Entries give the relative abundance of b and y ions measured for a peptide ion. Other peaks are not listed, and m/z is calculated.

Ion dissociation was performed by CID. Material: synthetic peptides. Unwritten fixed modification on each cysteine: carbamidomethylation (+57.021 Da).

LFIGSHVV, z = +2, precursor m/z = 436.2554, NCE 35
261.160 | 59 b2
306.179 | 5 y6²⁺
354.214 | 1 y3
374.244 | 14 b3
377.716 | 8 b7²⁺
379.713 | 1 y7²⁺
498.267 | 37 y5
611.351 | 100 y6
655.356 | 3 b6
754.425 | 4 b7
758.420 | 4 y7

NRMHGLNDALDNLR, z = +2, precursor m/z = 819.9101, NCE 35
271.151 | 4 b2
288.203 | 1 y2
402.246 | 51 y3
469.717 | 3 b8²⁺
505.235 | 4 b9²⁺
517.273 | 4 y4
522.278 | 3 y9²⁺
539.251 | 6 b4
561.777 | 3 b10²⁺
596.272 | 3 b5
619.291 | 8 b11²⁺
630.357 | 1 y5
676.312 | 10 b12²⁺
684.838 | 4 y12²⁺
701.394 | 100 y6
709.356 | 6 b6
732.854 | 6 b13²⁺
762.889 | 4 y13²⁺
930.464 | 4 y8
938.426 | 80 b8
1009.463 | 3 b9
1043.548 | 3 y9
1100.569 | 13 y10
1122.547 | 4 b10
1237.574 | 61 b11
1351.617 | 3 b12
1368.669 | 8 y12
1464.701 | 6 b13

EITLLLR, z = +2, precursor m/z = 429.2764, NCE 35
175.119 | 20 y1
243.134 | 7 b2
288.203 | 100 y2
308.213 | 20 y5²⁺
344.182 | 4 b3
401.287 | 80 y3
457.266 | 1 b4
514.371 | 13 y4
570.350 | 2 b5
615.419 | 23 y5

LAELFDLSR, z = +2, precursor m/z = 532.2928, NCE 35
175.119 | 4 y1
185.128 | 21 b2
262.151 | 17 y2
314.171 | 32 b3
319.169 | 4 y5²⁺
375.235 | 12 y3
427.255 | 37 b4
440.232 | 13 y7²⁺
475.751 | 3 y8²⁺
490.262 | 43 y4
574.324 | 16 b5
637.330 | 100 y5
689.350 | 6 b6
750.414 | 44 y6
802.435 | 12 b7
879.457 | 62 y7
889.467 | 4 b8
950.494 | 7 y8

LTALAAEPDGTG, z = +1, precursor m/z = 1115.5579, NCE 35
446.188 | 25 y5
470.297 | 4 b5
541.334 | 5 b6
575.231 | 8 y6
646.268 | 12 y7
670.377 | 55 b7
717.305 | 4 y8
767.430 | 5 b8
830.389 | 7 y9
882.457 | 16 b9
901.426 | 1 y10
939.478 | 9 b10
1040.526 | 100 b11

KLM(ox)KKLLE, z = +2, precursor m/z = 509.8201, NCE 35
148.060 | 1 y1
242.186 | 2 b2
261.145 | 12 y2
374.229 | 2 y3
379.751 | 6 b6²⁺
389.222 | 5 b3
436.294 | 100 b7²⁺
445.773 | 23 y7²⁺
502.324 | 6 y4
517.317 | 5 b4
630.419 | 8 y5
645.412 | 7 b5
758.496 | 10 b6
777.454 | 9 y6
871.580 | 3 b7
890.538 | 12 y7

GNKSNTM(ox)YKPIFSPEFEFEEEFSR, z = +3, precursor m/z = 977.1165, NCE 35
300.167 | 1 b3
301.648 | 1 b6²⁺
375.166 | 1 b7²⁺
387.199 | 2 b4
409.219 | 7 y3
472.211 | 2 y7²⁺
501.242 | 7 b5
520.745 | 4 b9²⁺
536.733 | 2 y8²⁺
538.262 | 19 y4
569.271 | 4 b10²⁺
602.289 | 7 b6
610.267 | 4 y9²⁺
625.814 | 10 b11²⁺
667.305 | 28 y5
674.788 | 5 y10²⁺
699.348 | 10 b12²⁺
723.315 | 49 y11²⁺
742.864 | 25 b13²⁺
749.325 | 9 b7
766.831 | 12 y12²⁺
791.390 | 9 b14²⁺
796.347 | 33 y6
840.365 | 10 y13²⁺
855.911 | 19 b15²⁺
896.907 | 11 y14²⁺
912.388 | 23 b8
929.446 | 19 b16²⁺
943.416 | 53 y7
945.433 | 100 y15²⁺
993.967 | 4 b17²⁺
1009.481 | 14 y16²⁺
1040.483 | 31 b9
1067.501 | 10 b18²⁺
1072.458 | 37 y8
1091.012 | 15 y17²⁺
1132.022 | 4 b19²⁺
1164.530 | 12 y18²⁺
1196.544 | 11 b20²⁺
1215.054 | 21 y19²⁺
1219.527 | 48 y9
1250.620 | 14 b11
1261.065 | 7 b21²⁺
1272.075 | 23 y20²⁺
1315.591 | 77 y21²⁺
1334.599 | 9 b22²⁺
1348.569 | 15 y10
1378.115 | 4 b23²⁺
1379.639 | 7 y22²⁺
1397.688 | 14 b12
1436.660 | 1 y23²⁺
1445.622 | 75 y11
1484.720 | 17 b13
1532.654 | 30 y12
1679.722 | 22 y13
1710.816 | 1 b15
1889.859 | 10 y15

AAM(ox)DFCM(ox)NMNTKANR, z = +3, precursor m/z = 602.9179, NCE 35
289.162 | 1 y2
290.117 | 5 b3
295.174 | 1 y5²⁺
352.196 | 3 y6²⁺
360.199 | 4 y3
405.144 | 5 b4
417.716 | 4 y7²⁺
474.738 | 6 y8²⁺
488.294 | 4 y4
548.255 | 12 y9²⁺
552.212 | 12 b5
589.342 | 3 y5
628.271 | 45 y10²⁺
701.805 | 39 y11²⁺
712.243 | 1 b6
759.796 | 100 b13²⁺
832.836 | 55 y13²⁺